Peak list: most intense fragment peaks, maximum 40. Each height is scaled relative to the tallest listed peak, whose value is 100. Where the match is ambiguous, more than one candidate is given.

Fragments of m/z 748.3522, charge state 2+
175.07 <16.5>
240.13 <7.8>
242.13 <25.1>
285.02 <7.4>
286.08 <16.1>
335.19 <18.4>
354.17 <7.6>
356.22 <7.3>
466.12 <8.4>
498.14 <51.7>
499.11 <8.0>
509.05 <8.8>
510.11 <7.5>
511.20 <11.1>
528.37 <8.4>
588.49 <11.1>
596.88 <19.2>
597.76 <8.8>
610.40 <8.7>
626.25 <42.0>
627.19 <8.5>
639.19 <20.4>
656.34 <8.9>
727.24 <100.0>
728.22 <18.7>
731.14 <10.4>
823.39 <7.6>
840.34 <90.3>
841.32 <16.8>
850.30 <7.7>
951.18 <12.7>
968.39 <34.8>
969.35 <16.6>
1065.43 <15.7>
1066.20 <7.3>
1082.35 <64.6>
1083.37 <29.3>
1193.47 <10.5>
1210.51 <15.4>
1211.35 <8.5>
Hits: {"GDLQNQLTQYC[+57.0215]R": 0.99}
Modified residues: carbamidomethylation on C11
Formula: C61H98N20O22S
Calculated monoisotopic mass: 1494.6885 Da
Mass error: +0.9 ppm
Bond coverage: 9 of 11
Protein match: CoA binding domain protein (HMPREF0389_00226, D6GRM0)
Position in protein: 118-129
Species: Filifactor alocis
Observed mass: 1494.690 Da
Residues whose order the peaks leave open: G1-L3
Peak annotations: {"y1": 175.07, "y2": 335.19, "y3": 498.14, "y4": 626.25, "y5": 727.24, "y6": 840.34, "y7": 968.39, "y8": 1082.35, "y9": 1210.51, "b3": 286.08, "b5": 528.37, "b6": 656.34, "y6-NH3": 823.39, "y8-NH3": 1065.43, "y9-NH3": 1193.47, "y9-H2O^2": 596.88, "b5-NH3": 511.20, "b6-NH3": 639.19, "y3+i": 499.11, "y4+i": 627.19, "y5+i": 728.22, "y6+i": 841.32, "y7+i": 969.35, "y8+i": 1083.37, "y9+i": 1211.35}

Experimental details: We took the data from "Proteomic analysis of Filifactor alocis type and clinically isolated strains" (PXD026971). Species: Filifactor alocis. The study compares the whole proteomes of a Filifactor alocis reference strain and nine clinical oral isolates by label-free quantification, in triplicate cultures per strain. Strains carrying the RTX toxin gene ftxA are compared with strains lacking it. Conditions of this sample: material: cells; medium: fastidious anaerobe agar; time: 3 days; extract: tryptic digest (PreOmics iST). Protein cleavage by trypsin. MS instrument: Orbitrap Fusion | fragmentation: HCD. Fragments were measured at unit resolution, so match them within 0.5 m/z.